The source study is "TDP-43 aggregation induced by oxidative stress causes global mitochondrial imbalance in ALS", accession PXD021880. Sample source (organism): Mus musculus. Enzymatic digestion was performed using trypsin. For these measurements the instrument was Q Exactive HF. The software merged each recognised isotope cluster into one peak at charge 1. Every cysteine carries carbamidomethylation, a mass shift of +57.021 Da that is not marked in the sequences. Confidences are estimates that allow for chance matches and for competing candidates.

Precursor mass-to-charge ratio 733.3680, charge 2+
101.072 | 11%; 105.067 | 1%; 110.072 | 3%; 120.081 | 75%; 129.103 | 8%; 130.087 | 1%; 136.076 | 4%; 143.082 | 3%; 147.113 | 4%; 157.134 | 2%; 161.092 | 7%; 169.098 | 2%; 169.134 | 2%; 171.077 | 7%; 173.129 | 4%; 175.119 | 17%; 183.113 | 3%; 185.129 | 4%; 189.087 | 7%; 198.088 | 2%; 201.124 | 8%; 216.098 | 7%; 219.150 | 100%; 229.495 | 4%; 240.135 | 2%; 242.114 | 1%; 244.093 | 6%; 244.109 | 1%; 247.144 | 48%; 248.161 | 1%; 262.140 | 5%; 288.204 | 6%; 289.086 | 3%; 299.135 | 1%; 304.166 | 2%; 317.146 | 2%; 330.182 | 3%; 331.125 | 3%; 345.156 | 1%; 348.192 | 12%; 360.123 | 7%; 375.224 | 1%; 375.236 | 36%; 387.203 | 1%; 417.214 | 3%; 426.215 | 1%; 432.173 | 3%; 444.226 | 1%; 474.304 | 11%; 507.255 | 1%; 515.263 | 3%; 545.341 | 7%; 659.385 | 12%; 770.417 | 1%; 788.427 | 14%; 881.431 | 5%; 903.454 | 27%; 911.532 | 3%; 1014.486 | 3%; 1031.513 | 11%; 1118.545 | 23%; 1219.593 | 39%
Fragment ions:
| m/z | ion |
|---|---|
| 101.072 | Q immonium |
| 120.081 | F immonium |
| 161.092 | internal TS-CO |
| 171.077 | internal TS-H2O |
| 173.129 | internal VT-CO |
| 175.119 | y1 |
| 183.113 | internal VT-H2O |
| 189.087 | internal TS |
| 198.088 | internal SQ-H2O |
| 201.124 | internal VT |
| 216.098 | internal SQ |
| 219.150 | a2 |
| 244.093 | internal QD |
| 247.144 | b2 |
| 288.204 | y2 |
| 299.135 | internal TSQ-H2O |
| 317.146 | internal TSQ |
| 330.182 | b3-H2O |
| 331.125 | internal SQD |
| 348.192 | b3 |
| 375.236 | y3 |
| 417.214 | b4-H2O |
| 432.173 | internal TSQD |
| 474.304 | y4 |
| 507.255 | y9-H2O++ |
| 545.341 | y5 |
| 659.385 | y6 |
| 770.417 | y7-H2O |
| 788.427 | y7 |
| 903.454 | y8 |
| 1014.486 | y9-NH3 |
| 1031.513 | y9 |
| 1118.545 | y10 |
| 1219.593 | y11 |
Leading candidate: FVTSQDENAVSLR
Posterior probability: 0.99
Mods: none
Formula: C62H100N18O23
Calculated monoisotopic mass: 1464.7209 Da
Precursor mass error: +0.4 ppm
Share of listed intensity explained: 87%
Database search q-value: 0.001
Organism: Mus musculus
Observed mass: 1464.721 Da
Cleavage: one end was not made by the enzyme